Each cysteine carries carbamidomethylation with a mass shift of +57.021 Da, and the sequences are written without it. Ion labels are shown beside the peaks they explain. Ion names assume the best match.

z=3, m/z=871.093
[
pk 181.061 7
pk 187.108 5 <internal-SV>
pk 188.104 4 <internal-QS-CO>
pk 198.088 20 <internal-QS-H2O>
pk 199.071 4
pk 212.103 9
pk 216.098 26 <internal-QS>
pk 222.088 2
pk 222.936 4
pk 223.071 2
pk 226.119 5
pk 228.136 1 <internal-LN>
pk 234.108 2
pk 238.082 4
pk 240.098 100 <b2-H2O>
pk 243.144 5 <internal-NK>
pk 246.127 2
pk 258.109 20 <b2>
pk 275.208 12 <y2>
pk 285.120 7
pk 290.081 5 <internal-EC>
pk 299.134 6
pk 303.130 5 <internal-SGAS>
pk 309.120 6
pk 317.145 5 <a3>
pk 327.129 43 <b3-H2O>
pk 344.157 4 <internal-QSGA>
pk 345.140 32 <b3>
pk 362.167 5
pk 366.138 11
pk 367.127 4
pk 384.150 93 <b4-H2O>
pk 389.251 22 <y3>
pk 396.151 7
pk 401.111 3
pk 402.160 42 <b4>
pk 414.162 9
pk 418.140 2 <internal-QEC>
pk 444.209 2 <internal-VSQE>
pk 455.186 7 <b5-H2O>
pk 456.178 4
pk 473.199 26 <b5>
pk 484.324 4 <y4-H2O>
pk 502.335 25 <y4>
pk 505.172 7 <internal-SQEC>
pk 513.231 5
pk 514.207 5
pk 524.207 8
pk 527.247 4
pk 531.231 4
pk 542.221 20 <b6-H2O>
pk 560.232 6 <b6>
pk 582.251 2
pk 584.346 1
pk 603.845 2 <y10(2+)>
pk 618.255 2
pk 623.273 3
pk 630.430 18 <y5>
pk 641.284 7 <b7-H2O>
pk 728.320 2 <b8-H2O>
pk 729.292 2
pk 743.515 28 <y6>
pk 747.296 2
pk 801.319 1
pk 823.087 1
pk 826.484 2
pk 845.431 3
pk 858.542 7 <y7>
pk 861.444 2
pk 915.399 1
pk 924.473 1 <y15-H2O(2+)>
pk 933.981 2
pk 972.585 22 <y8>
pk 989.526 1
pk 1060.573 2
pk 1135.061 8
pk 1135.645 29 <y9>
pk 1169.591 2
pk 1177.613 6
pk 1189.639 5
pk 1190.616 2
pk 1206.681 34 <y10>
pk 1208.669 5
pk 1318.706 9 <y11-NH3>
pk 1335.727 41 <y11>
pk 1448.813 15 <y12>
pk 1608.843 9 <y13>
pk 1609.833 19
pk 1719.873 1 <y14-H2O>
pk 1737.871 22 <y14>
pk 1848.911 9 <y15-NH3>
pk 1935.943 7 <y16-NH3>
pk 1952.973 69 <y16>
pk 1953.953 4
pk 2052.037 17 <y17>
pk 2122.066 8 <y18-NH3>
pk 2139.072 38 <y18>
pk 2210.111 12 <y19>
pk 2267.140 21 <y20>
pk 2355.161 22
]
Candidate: [Acetyl]-SQSGASVSQECIEAYNDLKLNKK
Certainty: almost certain, 99%
Molecular formula: C109H179N31O41S
Calculated monoisotopic mass: 2610.2595 Da
From protein: Cofilin (BJF96_g242, A0AA45ARP6)
Taxon: Verticillium dahliae
Residues whose order the peaks leave open: S1-Q2, S8-Q9

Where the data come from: Species of origin: Verticillium dahliae JR2. Recorded for this sample: strain: JR2; material: mycelium; medium: potato dextrose medium; time: 5 days growth; extract: GFP-Trap pull-down eluate. Protein cleavage by trypsin. The measurements were made on Q Exactive HF. Note that fragments of known charge are reported as if singly charged.